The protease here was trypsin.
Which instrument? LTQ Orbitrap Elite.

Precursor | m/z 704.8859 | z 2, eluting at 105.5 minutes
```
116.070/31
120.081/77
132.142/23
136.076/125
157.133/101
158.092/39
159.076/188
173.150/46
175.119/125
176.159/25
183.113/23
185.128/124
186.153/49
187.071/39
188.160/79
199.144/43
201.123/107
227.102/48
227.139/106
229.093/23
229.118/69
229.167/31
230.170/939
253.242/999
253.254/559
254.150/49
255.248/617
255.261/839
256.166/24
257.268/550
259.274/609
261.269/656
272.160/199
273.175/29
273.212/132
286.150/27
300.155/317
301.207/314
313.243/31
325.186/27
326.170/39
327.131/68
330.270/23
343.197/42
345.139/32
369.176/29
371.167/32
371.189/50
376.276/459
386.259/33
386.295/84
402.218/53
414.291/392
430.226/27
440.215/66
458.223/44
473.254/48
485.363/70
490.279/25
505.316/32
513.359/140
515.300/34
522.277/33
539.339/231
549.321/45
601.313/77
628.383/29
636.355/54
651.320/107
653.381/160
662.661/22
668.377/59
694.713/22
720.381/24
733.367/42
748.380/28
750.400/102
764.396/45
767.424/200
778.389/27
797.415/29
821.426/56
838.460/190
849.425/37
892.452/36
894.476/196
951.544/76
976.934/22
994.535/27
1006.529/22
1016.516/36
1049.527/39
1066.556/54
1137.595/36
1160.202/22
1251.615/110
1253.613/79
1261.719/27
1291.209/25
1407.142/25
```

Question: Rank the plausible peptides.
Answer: SAIADLANNYK[TMT6plex]
Probability: 99%
Also possible: nothing close

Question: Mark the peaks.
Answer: 376.276 y1 +K[TMT6plex], 539.339 y2 +Y, 653.381 y3 +N, 767.424 y4 +N, 838.460 y5 +A, 951.544 y6 +L, 159.076 b2 +SA, 272.160 b3 +I, 343.197 b4 +A, 458.223 b5 +D, 636.355 y3-NH3, 750.400 y4-NH3, 254.150 b3-H2O, 325.186 b4-H2O, 440.215 b5-H2O, 430.226 a5, 136.076 Imm-Y, 230.170 cleaved tag

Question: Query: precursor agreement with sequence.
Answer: Expected m/z 704.8853; deviation +0.8 ppm.

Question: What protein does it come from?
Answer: Aconitate hydratase, mitochondrial (MGAL_10B008954, A0A8B6CGZ3), residues 315 to 325.